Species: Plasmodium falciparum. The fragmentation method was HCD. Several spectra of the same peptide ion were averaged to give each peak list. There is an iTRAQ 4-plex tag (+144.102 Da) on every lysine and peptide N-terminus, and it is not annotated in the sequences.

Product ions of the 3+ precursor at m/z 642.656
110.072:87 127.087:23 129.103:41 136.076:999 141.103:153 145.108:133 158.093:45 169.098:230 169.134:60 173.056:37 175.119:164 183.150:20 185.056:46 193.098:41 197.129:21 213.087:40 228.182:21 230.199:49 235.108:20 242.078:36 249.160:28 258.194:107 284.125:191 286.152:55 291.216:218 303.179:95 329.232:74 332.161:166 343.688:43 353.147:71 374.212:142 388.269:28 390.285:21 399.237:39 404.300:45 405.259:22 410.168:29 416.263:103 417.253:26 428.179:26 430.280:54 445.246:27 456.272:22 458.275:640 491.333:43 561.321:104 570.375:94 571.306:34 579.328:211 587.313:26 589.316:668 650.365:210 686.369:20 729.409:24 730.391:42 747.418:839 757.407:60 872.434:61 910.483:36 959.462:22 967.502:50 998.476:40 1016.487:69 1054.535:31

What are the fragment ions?
136.076	Y immonium
747.418	y7
589.316	b4
458.275	b3
169.098	int. PA
579.328	y5
650.365	y6
284.125	int. PAD
332.161	int. YPA
175.119	y1
141.103	int. PA-CO
374.212	y7^2
145.108	tag ion
258.194	b1
561.321	a4
416.263	y4
303.179	y3
329.232	b2
1016.487	b9
872.434	b7
757.407	b6
286.152	y3-NH3
430.280	a3
967.502	y9
230.199	a1
158.093	y1-NH3
730.391	y7-NH3
998.476	b9-H2O
399.237	y4-NH3
910.483	y8
571.306	b4-H2O
1054.535	y10
445.246	int. PAYL
428.179	int. PADSG
729.409	a6
959.462	b8
686.369	b5
235.108	int. AY

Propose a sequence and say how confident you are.
LAEMPADSGYPAYLGAR
Reliability: almost certain

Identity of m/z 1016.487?
The ion observed at m/z 1016.487 is b9. It represents the first 9 residues (LAEMPADSG), charge 1+.